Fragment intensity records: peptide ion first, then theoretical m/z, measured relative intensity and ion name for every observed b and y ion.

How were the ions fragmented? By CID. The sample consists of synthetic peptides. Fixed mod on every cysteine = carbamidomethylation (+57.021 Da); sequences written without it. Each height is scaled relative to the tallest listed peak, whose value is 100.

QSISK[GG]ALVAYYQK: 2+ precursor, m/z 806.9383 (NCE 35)
275.171,4.0% "y(2)+";
329.182,2.0% "b(3)+";
438.235,26.0% "y(3)+";
599.335,9.0% "y(9)++";
601.298,43.0% "y(4)+";
642.851,23.0% "y(10)++";
658.352,3.0% "b(5)+";
672.335,100.0% "y(5)+";
699.393,9.0% "y(11)++";
729.389,4.0% "b(6)+";
733.886,3.0% "b(12)++";
742.909,5.0% "y(12)++";
771.404,44.0% "y(6)+";
842.473,5.0% "b(7)+";
884.488,32.0% "y(7)+";
941.541,13.0% "b(8)+";
955.525,43.0% "y(8)+";
1012.579,8.0% "b(9)+";
1175.642,5.0% "b(10)+";
1197.663,5.0% "y(9)+";
1284.695,9.0% "y(10)+";
1338.705,3.0% "b(11)+";
1397.779,2.0% "y(11)+";
1466.764,2.0% "b(12)+"

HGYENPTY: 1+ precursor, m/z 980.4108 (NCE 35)
358.151,10.0% "b(3)+";
380.182,15.0% "y(3)+";
487.194,26.0% "b(4)+";
494.225,10.0% "y(4)+";
601.237,100.0% "b(5)+";
623.267,2.0% "y(5)+";
698.289,10.0% "b(6)+";
786.330,8.0% "y(6)+";
799.337,29.0% "b(7)+";
843.352,11.0% "y(7)+"

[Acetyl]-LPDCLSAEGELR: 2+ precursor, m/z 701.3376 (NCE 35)
288.203,3.0% "y(2)+";
417.246,2.0% "y(3)+";
474.267,6.0% "y(4)+";
603.310,4.0% "y(5)+";
623.790,100.0% "y(11)++";
641.296,3.0% "b(5)+";
674.347,6.0% "y(6)+";
728.328,1.0% "b(6)+";
761.379,7.0% "y(7)+";
799.365,1.0% "b(7)+";
874.463,2.0% "y(8)+";
928.408,3.0% "b(8)+";
985.430,1.0% "b(9)+";
1114.472,2.0% "b(10)+";
1227.556,3.0% "b(11)+"